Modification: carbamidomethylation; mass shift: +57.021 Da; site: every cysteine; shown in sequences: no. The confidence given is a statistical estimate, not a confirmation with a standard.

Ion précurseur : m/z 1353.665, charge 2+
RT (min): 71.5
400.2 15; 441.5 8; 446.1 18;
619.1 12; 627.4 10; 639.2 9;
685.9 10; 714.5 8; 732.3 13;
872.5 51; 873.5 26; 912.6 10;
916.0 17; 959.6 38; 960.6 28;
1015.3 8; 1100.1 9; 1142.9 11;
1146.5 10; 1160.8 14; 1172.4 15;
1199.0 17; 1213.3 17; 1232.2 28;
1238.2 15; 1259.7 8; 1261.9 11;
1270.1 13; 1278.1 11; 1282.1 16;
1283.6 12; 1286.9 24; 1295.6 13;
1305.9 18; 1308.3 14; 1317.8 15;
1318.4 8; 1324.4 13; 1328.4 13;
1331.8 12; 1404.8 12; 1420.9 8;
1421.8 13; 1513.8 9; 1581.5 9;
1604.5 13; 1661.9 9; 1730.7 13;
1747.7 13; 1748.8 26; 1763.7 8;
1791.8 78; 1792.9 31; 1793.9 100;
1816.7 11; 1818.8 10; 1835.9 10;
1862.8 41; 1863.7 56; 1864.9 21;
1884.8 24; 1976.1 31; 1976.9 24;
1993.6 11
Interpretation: CGDADVIIAGGQENM[Oxidation]SLSPYVLPGAR
Confidence: fairly high
PTMs: oxidation on M15
Calculated mass: 2705.2789 Da
Bonds covered: 7 of 25
Observed mass: 2705.315 Da
Ion assignments: {"1791.8": "y17", "1863.7": "y18 isotope", "872.5": "y8", "1862.8": "y18", "959.6": "y9", "1792.9": "y17 isotope", "1976.1": "y19", "960.6": "y9 isotope", "873.5": "y8 isotope", "1976.9": "y19 isotope", "400.2": "y4", "1747.7": "b17", "1730.7": "b17-NH3", "1816.7": "b18-H2O", "1420.9": "y13"}

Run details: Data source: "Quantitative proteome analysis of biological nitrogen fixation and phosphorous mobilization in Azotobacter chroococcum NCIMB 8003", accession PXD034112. Experimental condition: organism: Azotobacter chroococcum; strain: NCIMB 8003; material: cells. The peptides result from digestion with trypsin. Fragmentation was carried out by CID, with Orbitrap Fusion as the instrument. Fragments were measured at unit resolution, so match them within 0.5 m/z.